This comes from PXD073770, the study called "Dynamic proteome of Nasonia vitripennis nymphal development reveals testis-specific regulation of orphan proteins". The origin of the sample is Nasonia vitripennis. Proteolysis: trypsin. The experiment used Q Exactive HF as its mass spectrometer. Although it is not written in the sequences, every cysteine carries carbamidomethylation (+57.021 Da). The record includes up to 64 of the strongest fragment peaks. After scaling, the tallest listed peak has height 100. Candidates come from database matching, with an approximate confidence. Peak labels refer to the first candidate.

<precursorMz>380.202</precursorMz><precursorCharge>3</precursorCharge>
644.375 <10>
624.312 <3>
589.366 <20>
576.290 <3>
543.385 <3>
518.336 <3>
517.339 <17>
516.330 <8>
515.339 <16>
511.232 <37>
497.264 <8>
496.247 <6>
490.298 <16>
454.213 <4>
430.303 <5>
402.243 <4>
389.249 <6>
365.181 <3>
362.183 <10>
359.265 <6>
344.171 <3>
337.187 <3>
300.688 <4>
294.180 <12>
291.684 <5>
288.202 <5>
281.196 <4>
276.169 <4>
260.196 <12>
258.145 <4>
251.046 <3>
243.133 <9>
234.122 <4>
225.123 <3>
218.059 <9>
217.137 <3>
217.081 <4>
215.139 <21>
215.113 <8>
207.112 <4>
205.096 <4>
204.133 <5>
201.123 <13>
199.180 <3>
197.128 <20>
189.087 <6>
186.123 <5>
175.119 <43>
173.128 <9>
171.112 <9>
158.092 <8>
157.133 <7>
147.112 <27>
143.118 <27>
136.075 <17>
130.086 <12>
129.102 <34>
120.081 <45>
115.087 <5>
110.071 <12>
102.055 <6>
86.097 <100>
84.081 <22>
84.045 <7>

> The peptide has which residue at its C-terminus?
Lysine, symbol K.

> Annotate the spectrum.
84.045 (Imm-E-H2O), 84.081 (Imm-K-NH3), 86.097 (Imm-L/I), 102.055 (Imm-E), 120.081 (Imm-F), 129.102 (y1-H2O), 130.086 (y1-NH3), 147.112 (y1), 186.123 (b2), 258.145 (b5++), 276.169 (y2-H2O), 281.196 (b3-H2O), 294.180 (y2), 454.213 (y3), 511.232 (y4), 624.312 (y5)

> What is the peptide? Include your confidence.
GKLESLGCFK
Confidence: confident

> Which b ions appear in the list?
b2 and b5.

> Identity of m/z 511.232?
The peak at m/z 511.232 is assigned to y4, which represents the last 4 residues (GCFK), charge 1+.